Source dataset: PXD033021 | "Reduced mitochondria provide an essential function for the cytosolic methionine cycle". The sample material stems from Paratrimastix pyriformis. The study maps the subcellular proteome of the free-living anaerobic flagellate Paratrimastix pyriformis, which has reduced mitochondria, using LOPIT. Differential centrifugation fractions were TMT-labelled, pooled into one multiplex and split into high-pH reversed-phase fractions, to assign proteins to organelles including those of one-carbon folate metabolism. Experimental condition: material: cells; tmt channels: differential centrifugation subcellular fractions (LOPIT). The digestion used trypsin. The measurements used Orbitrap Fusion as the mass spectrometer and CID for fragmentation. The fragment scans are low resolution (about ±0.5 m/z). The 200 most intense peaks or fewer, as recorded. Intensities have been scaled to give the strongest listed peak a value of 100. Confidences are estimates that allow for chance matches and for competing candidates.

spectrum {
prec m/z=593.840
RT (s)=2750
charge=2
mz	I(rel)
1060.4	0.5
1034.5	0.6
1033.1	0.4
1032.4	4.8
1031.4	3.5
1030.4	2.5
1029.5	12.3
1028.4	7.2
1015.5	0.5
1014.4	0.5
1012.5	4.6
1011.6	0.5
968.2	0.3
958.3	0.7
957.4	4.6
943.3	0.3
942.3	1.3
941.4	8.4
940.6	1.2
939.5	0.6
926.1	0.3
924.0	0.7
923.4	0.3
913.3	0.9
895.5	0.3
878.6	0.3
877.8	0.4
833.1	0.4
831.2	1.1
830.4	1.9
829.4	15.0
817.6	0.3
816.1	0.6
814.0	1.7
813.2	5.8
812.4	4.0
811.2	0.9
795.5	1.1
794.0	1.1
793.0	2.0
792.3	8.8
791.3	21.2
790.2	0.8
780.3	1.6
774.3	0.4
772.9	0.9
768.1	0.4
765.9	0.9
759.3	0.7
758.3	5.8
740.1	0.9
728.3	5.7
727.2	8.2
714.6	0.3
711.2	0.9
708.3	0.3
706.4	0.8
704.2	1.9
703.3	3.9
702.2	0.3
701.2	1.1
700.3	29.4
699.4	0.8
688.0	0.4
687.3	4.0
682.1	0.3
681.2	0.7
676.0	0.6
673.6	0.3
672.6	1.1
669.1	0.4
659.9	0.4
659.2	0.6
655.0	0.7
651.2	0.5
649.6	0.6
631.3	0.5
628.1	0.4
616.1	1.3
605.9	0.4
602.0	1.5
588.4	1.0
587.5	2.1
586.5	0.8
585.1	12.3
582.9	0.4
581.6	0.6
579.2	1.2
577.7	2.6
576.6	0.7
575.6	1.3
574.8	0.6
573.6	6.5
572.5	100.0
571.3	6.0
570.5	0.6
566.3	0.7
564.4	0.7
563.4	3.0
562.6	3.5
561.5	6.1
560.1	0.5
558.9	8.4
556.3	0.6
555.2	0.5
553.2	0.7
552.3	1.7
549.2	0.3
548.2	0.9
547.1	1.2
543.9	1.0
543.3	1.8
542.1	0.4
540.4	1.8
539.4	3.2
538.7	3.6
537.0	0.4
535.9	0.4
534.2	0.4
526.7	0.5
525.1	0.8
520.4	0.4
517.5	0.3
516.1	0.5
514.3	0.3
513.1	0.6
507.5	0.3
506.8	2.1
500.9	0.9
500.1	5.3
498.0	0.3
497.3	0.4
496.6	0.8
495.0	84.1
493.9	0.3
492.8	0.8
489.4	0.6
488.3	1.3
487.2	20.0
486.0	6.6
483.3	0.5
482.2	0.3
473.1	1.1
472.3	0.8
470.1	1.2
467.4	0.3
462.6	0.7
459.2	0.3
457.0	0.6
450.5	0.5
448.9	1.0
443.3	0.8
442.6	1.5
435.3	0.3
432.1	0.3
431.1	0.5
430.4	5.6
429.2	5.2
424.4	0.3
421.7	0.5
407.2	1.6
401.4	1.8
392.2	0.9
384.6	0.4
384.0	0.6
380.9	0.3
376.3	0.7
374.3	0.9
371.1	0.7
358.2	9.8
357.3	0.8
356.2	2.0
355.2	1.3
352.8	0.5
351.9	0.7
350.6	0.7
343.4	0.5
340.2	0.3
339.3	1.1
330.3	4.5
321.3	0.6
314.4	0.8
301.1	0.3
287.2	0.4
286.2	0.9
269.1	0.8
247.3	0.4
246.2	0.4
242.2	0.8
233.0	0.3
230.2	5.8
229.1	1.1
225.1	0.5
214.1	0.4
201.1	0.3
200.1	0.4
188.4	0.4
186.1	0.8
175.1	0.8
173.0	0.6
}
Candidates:
- (tmt)-QAAAELQAR (99%)
Chemical formula: C47[13C]4H88N15[15N]O16
Calculated mass: 1185.6669 Da
Matched intensity: 24%
Bonds covered: 7 of 8
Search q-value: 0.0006
Protein: Uncharacterized protein (PAPYR_4969, A0ABQ8UME4)
Position in protein: 852-860
Neutral mass: 1185.665 Da
Order not shown by the fragments: L6-Q7
Annotated peaks: y4 (487.2), y6 +AE (687.3), y7 +A (758.3), y8 +A (829.4), b1 +(tmt)-Q (358.2), b2 +A (429.2), b3 +A (500.1), b4 +A (571.3), b5 +E (700.3), b7 +LQ (941.4), b8 +A (1012.5), y8-17 (812.4), a1 (330.3), precursor-18^2+ (585.1), y4 iso1 (488.3), b5 iso1 (701.2), y7 iso1 (759.3), y8 iso1 (830.4), b7 iso1 (942.3)